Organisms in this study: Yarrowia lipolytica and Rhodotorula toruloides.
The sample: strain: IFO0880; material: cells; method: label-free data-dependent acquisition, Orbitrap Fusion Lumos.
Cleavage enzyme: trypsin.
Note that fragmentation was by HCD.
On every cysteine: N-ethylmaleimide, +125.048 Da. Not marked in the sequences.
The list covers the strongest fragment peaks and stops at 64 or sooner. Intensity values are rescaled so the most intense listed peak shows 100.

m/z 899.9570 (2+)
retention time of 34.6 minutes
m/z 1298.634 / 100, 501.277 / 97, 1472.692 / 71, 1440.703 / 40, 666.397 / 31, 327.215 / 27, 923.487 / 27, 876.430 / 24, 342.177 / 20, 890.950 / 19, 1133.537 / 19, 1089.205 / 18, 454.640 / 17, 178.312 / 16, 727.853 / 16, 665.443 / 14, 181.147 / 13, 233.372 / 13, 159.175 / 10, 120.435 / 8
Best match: AVRPIEQEPYDAAPSR
Probability correct: 90%
Calculated mass: 1797.9010 Da
Error: -0.8 ppm
Explained intensity: 82%
Backbone bonds with an ion: 5 of 15
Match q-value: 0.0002
Organism: Rhodotorula toruloides
Observed mass: 1797.899 Da
Residues whose order the peaks leave open: A1-R3, P4-E6, Q7-E8, P9-D11, P14-R16
Fragment matches:
y5+ 501.277
y8+ 876.430
y10+ 1133.537
y13+ 1472.692
b3+ 327.215
b6+ 666.397
b8+ 923.487
b11+ 1298.634
b13+ 1440.703
y3-NH3+ 342.177
y13-H2O++ 727.853
prec-H2O++ 890.950